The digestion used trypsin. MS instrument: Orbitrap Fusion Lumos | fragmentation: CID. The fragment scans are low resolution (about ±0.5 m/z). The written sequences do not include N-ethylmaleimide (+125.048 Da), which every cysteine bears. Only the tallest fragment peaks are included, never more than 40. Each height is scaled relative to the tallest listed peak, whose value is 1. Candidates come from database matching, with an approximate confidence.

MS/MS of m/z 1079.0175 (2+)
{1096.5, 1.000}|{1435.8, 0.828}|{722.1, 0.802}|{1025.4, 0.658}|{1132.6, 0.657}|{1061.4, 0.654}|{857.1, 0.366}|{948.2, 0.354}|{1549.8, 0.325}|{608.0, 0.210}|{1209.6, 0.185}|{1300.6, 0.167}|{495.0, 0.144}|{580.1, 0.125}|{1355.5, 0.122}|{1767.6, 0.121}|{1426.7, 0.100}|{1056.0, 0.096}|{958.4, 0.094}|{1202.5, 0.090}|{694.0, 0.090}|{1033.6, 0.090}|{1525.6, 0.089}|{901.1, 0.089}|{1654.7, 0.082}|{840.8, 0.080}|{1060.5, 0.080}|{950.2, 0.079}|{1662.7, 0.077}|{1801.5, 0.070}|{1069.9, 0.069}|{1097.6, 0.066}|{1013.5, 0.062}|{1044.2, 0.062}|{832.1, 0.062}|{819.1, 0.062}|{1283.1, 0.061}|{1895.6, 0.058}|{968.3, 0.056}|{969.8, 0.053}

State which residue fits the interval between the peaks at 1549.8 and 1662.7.
Observed 112.9, residue mass 113.1, matched to leucine or isoleucine (L/I).

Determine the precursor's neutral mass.
Mass (neutral) 2156.020 Da, computed as (m/z − 1.00728) × 2.

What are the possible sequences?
{"CEHLNPEIAPAPQELQDK": "99%"}

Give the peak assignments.
495.0 b3, 580.1 a4, 608.0 b4, 722.1 b5, 819.1 b6, 832.1 y15++, 857.1 y7, 948.2 b7, 1025.4 y9, 1033.6 a8, 1044.2 b8-NH3, 1061.4 b8, 1069.9 prec-H2O++, 1096.5 y10, 1097.6 y10 M+1, 1132.6 b9, 1209.6 y11, 1300.6 b11, 1435.8 y13, 1525.6 b13, 1549.8 y14, 1654.7 b14, 1662.7 y15, 1767.6 b15, 1895.6 b16